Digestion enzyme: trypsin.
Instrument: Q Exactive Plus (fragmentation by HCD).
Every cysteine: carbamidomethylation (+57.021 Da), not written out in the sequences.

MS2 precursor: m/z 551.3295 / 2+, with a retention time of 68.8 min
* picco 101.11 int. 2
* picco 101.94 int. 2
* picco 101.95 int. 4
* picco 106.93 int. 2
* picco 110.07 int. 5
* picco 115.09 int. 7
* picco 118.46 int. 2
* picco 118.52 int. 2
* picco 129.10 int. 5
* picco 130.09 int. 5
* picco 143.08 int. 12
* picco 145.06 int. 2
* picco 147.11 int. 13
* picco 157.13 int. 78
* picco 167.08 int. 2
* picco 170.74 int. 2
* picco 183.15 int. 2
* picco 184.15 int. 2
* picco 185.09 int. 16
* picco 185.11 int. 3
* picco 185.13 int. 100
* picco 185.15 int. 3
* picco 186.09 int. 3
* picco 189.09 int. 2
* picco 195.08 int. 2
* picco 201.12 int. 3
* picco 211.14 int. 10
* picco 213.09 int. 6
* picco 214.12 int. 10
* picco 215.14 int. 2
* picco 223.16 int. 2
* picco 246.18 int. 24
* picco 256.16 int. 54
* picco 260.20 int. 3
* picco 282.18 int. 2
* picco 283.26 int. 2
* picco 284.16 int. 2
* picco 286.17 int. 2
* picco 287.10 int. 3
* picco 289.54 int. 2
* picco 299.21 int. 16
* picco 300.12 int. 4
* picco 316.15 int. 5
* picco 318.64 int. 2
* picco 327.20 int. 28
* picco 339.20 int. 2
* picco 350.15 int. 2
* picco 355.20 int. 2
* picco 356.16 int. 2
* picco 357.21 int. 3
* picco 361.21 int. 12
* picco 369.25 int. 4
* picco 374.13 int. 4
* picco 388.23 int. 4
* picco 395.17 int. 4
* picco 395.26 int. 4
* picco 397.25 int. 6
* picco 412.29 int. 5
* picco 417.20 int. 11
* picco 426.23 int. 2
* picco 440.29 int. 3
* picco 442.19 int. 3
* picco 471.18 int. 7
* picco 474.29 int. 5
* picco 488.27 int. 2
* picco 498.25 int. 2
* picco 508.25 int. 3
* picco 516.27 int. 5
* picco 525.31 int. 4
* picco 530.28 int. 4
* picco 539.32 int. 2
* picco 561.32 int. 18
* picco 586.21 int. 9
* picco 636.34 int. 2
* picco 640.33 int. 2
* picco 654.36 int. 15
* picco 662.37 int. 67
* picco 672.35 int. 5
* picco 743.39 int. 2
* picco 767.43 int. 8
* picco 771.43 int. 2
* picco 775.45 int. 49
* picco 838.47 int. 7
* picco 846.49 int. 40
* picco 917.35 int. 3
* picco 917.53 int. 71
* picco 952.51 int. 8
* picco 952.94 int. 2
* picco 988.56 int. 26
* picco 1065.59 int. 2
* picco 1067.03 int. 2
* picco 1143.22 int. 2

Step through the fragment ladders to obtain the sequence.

Converting the precursor at m/z 551.3295 (2+) to neutral mass gives 1100.644 Da.

y ladder, starting at 19.018 for water plus a proton, read from the C-terminus:
y1 147.11: +128.09 = K
y2 246.18: +99.07 = V
y3 361.21: +115.03 = D
y4 474.29: +113.08 = L/I
y5 561.32: +87.03 = S
y6 662.37: +101.05 = T
y7 775.45: +113.08 = L/I
y8 846.49: +71.04 = A
y9 917.53: +71.04 = A
y10 988.56: +71.03 = A
From the final y ion to the full peptide (MH+): 113.09 = L/I

b ladder from the N-terminus, baseline proton = 1.007:
b2 185.13: +184.12 = a gap consistent with A + L/I
b3 256.16: +71.03 = A
b4 327.20: +71.04 = A
b5 440.29: +113.09 = L/I

Peptide match LAAAITSLDVK; calc. mass 1100.644 Da. These steps cannot tell L from I.

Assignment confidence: 99%
Fragment matches:
  147.11 y1+
  246.18 y2+
  361.21 y3+
  474.29 y4+
  561.32 y5+
  662.37 y6+
  775.45 y7+
  388.23 y7++
  846.49 y8+
  917.53 y9+
  988.56 y10+
  185.13 b2+
  256.16 b3+
  327.20 b4+
  440.29 b5+
  129.10 y1-H2O+
  130.09 y1-NH3+
  838.47 b9-H2O+
  157.13 a2+
  299.21 a4+
  412.29 a5+
  115.09 internal AA-CO
  143.08 internal AA
  189.09 internal TS
  201.12 internal SL
  214.12 internal AAA
  215.14 internal IT
  286.17 internal AIT
  316.15 internal SLD
  357.21 internal AAIT
  417.20 internal TSLD
Probable second peptide in the scan: DPSGNDINALEQHIK/3 at m/z 550.94, with b2+ 213.09, y2+ 260.20, b3+ 300.12, y3+ 397.25, b5+ 471.18, y4+ 525.31, b6+ 586.21, y5+ 654.36, y6+ 767.43, y8+ 952.51